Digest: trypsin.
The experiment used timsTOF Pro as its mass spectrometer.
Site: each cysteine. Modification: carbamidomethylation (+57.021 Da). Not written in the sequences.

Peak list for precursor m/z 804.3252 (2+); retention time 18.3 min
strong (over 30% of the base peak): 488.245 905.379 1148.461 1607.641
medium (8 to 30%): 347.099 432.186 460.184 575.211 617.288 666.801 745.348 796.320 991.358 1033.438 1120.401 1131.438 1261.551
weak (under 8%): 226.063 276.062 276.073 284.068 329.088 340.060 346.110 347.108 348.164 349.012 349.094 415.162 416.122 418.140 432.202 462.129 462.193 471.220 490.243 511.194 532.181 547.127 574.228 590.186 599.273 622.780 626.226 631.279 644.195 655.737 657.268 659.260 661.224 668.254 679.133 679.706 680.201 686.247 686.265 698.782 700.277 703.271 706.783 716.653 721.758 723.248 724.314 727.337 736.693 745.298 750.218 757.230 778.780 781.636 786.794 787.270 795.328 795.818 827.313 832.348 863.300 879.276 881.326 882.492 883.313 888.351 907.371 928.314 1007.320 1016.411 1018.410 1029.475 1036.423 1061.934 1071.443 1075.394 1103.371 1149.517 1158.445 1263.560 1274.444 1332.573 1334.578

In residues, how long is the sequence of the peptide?
Its length is 13 residues.

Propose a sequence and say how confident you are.
CDAIDQCQEPESR (0.99)

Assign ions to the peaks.
276.062 -> b2+ | 329.088 -> b3-H2O+ | 347.099 -> b3+ | 418.140 -> int(CQE) | 460.184 -> b4+ | 471.220 -> y4-NH3+ | 488.245 -> y4+ | 532.181 -> int(DQCQ) | 575.211 -> b5+ | 599.273 -> y5-H2O+ | 617.288 -> y5+ | 631.279 -> y10++ | 666.801 -> y11++ | 686.247 -> b6-NH3+ | 703.271 -> b6+ | 724.314 -> y12++ | 727.337 -> y6-H2O+ | 745.348 -> y6+ | 795.328 -> precursor-H2O++ | 795.818 -> precursor-NH3++ | 863.300 -> b7+ | 888.351 -> y7-NH3+ | 905.379 -> y7+ | 991.358 -> b8+ | 1016.411 -> y8-NH3+ | 1033.438 -> y8+ | 1103.371 -> b9-NH3+ | 1120.401 -> b9+ | 1131.438 -> y9-NH3+ | 1148.461 -> y9+ | 1261.551 -> y10+ | 1332.573 -> y11+ | 1607.641 -> precursor+